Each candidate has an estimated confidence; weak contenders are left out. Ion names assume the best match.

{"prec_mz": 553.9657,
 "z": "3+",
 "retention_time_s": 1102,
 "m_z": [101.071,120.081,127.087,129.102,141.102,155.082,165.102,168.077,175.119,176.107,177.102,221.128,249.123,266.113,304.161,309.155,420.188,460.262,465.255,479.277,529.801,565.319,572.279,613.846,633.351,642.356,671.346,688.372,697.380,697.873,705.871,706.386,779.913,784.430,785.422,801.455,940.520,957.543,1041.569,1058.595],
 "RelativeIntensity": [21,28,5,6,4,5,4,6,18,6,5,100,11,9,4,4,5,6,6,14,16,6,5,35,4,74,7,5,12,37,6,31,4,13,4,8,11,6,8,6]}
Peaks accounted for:
ion	m/z
y1+	175.119
y2+	304.161
y3+	460.262
y5+	688.372
y6+	801.455
y8+	957.543
y8++	479.277
y9+	1058.595
y9++	529.801
y10++	565.319
y11++	613.846
y12++	642.356
y13++	706.386
y14++	779.913
b2+	249.123
y4-NH3+	572.279
y5-NH3+	671.346
y6-NH3+	784.430
y8-NH3+	940.520
y9-NH3+	1041.569
y12-H2O++	633.351
y13-H2O++	697.380
y13-NH3++	697.873
a2+	221.128
internal-GP-CO	127.087
internal-GP	155.082
immonium Q	101.071
immonium F	120.081
Match: TFQGPATGVIVERER, confident, 99%
Modifications: none
Theoretical neutral mass: 1658.8740 Da
Error: +0.8 ppm
Intensity explained: 88%
Bond coverage: 12 of 14
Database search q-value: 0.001
Observed mass: 1658.875 Da

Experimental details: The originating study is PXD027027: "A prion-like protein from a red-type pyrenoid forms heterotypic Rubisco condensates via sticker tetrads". The biological source of the sample is Phaeodactylum tricornutum CCAP 1055/1. Sample details: strain: CCAP 1055/1; material: cells, soluble lysate fraction; extract: anti-Rubisco co-immunoprecipitation. The peptides result from digestion with trypsin. Spectra from Q Exactive, fragmentation method HCD.